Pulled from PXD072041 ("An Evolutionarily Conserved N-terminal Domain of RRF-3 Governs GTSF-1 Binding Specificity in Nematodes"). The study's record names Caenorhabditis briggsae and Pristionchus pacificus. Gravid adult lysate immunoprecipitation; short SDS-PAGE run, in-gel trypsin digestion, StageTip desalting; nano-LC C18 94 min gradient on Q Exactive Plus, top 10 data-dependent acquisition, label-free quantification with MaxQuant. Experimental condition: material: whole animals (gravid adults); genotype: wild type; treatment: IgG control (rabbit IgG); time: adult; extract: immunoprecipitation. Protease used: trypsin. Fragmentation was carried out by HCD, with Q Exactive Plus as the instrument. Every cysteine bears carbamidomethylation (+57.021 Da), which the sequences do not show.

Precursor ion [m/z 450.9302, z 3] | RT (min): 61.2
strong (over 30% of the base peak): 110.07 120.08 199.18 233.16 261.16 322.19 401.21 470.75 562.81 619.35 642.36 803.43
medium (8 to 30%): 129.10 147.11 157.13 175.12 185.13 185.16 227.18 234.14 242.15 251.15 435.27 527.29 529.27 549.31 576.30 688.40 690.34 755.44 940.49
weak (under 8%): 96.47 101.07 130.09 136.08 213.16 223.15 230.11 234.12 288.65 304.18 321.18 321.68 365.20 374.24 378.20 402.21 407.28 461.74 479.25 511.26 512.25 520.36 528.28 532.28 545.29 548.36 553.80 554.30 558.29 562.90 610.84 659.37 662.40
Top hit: IIALHLNPTGSSK
Assignment confidence: near certain, 99%
Molecular formula: C60H103N17O18; Theoretical neutral mass: 1349.7667 Da; Cleavages seen: 12 of 12; Residues the ladder does not order: none
Peak labels: 199.18 [a2]; 562.81 [y11²⁺]; 470.75 [y9²⁺]; 619.35 [y12²⁺]; 803.43 [y8]; 322.19 [int ALH]; 110.07 [H immonium]; 690.34 [y7]; 576.30 [y6]; 227.18 [b2]; 527.29 [y10²⁺]; 251.15 [int LH]; 435.27 [int IALH]; 940.49 [y9]; 157.13 [int IA-CO]; 129.10 [y1-H2O]; 185.13 [int IA]; 234.14 [y2]; 147.11 [y1]; 378.20 [y4]; 553.80 [y11-H2O²⁺]; 548.36 [b5]; 461.74 [y9-H2O²⁺]; 130.09 [y1-NH3]; 223.15 [int LH-CO]; 554.30 [y11-NH3²⁺]; 288.65 [y6²⁺]; 365.20 [int HLN]; 558.29 [y6-H2O]; 479.25 [y5]; 610.84 [y12-NH3²⁺]; 321.18 [y3]; 520.36 [a5]; 402.21 [y8²⁺]